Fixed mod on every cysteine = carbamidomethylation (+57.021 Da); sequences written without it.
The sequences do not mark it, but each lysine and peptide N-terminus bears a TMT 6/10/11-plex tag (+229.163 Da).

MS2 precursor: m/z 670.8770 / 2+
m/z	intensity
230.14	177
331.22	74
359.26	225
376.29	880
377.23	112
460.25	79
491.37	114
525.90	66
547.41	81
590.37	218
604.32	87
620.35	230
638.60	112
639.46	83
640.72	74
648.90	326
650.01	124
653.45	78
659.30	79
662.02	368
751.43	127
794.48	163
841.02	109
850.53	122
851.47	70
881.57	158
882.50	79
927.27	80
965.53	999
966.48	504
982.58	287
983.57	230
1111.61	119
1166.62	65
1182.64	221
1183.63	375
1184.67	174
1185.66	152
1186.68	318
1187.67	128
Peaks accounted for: 376.29 [y1]; 491.37 [y2]; 590.37 [y3]; 794.48 [y5]; 881.57 [y6]; 982.58 [y7]; 359.26 [b1]; 460.25 [b2]; 547.41 [b3]; 604.32 [b4]; 751.43 [b5]; 850.53 [b6]; 965.53 [b7]; 331.22 [a1]; 662.02 [precursor-H2O++]; 377.23 [y1 isotope]; 851.47 [b6 isotope]; 882.50 [y6 isotope]; 966.48 [b7 isotope]; 983.57 [y7 isotope]
Best match: ETSGFVDK
Posterior probability: 99%
Formula: C54[13C]8H99N11[15N]2O19 | Calculated monoisotopic mass: 1339.7389 Da | Cleavages seen: 7 of 7 | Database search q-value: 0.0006 | Taxon: Homo sapiens | Neutral mass: 1339.739 Da | Residues the ladder does not order: none

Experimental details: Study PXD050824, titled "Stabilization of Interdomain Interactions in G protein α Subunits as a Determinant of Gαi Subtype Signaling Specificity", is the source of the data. Organism(s): Homo sapiens. Cleaved with trypsin. Measured on Orbitrap Fusion (CID). Fragment masses are of low resolution, good to about 0.5 m/z.